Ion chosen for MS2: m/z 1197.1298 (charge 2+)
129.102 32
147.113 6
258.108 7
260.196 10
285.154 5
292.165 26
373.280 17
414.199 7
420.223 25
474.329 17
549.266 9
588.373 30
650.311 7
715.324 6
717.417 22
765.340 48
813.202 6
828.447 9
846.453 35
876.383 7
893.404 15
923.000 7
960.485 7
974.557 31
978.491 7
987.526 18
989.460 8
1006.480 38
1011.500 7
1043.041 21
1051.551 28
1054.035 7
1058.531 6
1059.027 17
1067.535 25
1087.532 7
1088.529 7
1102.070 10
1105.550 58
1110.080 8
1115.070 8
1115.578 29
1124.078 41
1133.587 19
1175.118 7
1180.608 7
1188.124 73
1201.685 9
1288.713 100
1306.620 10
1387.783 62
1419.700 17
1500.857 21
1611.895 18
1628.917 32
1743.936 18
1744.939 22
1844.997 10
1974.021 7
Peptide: YKQETDQLVSNLKEENTLLK
Probability correct: 99%
Alternatives: -
Modifications: none
Elemental formula: C104H173N27O37
Theoretical neutral mass: 2392.2486 Da
Share of listed intensity explained: 90%
Cleavages seen: 18 of 19
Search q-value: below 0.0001
From protein: Unconventional myosin-Va (Myo5a, Q99104)
Protein positions: 1016-1035
Peaks accounted for: 147.113 = y1; 260.196 = y2; 373.280 = y3; 474.329 = y4; 588.373 = y5; 717.417 = y6; 846.453 = y7; 974.557 = y8; 1201.685 = y10; 1288.713 = y11; 1387.783 = y12; 1500.857 = y13; 1628.917 = y14; 1743.936 = y15; 1844.997 = y16; 923.000 = y16^2; 1974.021 = y17; 987.526 = y17^2; 1051.551 = y18^2; 292.165 = b2; 420.223 = b3; 549.266 = b4; 650.311 = b5; 765.340 = b6; 893.404 = b7; 1006.480 = b8; 1105.550 = b9; 1306.620 = b11; 1419.700 = b12; 960.485 = b16^2; 1067.535 = b18^2; 1124.078 = b19^2; 129.102 = y1-H2O; 828.447 = y7-H2O; 1611.895 = y14-NH3; 1043.041 = y18-NH3^2; 876.383 = b7-NH3; 989.460 = b8-NH3; 1087.532 = b9-H2O; 1088.529 = b9-NH3; 1058.531 = b18-H2O^2; 1059.027 = b18-NH3^2; 1115.070 = b19-H2O^2; 978.491 = a8; 1188.124 = parent-H2O^2; 258.108 = internal QE; 1744.939 = y15 isotope

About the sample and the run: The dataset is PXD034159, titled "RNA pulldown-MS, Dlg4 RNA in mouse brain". organism=Mus musculus. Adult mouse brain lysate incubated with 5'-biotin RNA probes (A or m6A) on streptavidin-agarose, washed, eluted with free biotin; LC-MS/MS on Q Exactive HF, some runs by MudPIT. Sample conditions: material: brain lysate; extract: RNA pulldown eluate (biotin elution). Protease for the digest: trypsin. Data acquired on Q Exactive HF.